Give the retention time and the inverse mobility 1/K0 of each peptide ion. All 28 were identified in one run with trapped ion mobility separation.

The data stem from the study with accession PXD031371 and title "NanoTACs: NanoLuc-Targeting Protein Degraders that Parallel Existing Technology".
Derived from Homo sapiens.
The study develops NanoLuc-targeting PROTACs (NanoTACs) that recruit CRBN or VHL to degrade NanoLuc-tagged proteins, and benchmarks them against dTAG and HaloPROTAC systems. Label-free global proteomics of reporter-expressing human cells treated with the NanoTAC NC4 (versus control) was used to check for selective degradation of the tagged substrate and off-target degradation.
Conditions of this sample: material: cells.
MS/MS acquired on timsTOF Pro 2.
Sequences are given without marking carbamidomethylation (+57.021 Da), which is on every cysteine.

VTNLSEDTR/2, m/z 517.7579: 34.0 min, 1/K0 0.827
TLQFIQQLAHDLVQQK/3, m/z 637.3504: 104.1 min, 1/K0 0.862
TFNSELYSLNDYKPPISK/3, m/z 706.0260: 86.1 min, 1/K0 0.973
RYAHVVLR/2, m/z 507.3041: 33.3 min, 1/K0 0.853
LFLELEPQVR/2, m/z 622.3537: 89.3 min, 1/K0 0.905
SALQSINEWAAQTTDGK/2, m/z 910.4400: 86.1 min, 1/K0 1.072
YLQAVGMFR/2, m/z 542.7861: 73.9 min, 1/K0 0.848
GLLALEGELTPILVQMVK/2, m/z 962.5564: 116.3 min, 1/K0 1.145
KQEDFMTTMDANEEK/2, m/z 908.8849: 55.0 min, 1/K0 1.052
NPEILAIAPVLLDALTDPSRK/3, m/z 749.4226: 114.0 min, 1/K0 1.010
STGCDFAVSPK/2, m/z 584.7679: 45.1 min, 1/K0 0.884
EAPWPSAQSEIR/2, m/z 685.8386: 64.5 min, 1/K0 0.934
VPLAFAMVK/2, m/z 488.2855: 80.4 min, 1/K0 0.816
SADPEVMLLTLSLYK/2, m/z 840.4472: 109.1 min, 1/K0 1.047
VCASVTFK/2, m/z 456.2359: 44.4 min, 1/K0 0.783
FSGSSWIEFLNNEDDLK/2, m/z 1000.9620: 105.3 min, 1/K0 1.156
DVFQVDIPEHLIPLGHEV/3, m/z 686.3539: 105.5 min, 1/K0 0.845
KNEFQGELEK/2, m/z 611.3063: 38.6 min, 1/K0 0.891
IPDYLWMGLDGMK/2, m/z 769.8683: 104.8 min, 1/K0 1.001
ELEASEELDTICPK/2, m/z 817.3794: 75.2 min, 1/K0 1.041
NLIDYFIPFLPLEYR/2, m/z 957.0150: 118.6 min, 1/K0 1.139
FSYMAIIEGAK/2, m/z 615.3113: 92.1 min, 1/K0 0.899
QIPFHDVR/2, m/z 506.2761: 43.6 min, 1/K0 0.829
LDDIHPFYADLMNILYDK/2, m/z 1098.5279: 112.2 min, 1/K0 1.228
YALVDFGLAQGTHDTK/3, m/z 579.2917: 79.7 min, 1/K0 0.893
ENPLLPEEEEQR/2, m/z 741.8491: 58.7 min, 1/K0 1.021
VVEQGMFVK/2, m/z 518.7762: 51.9 min, 1/K0 0.829
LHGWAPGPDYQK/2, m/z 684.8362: 48.6 min, 1/K0 0.948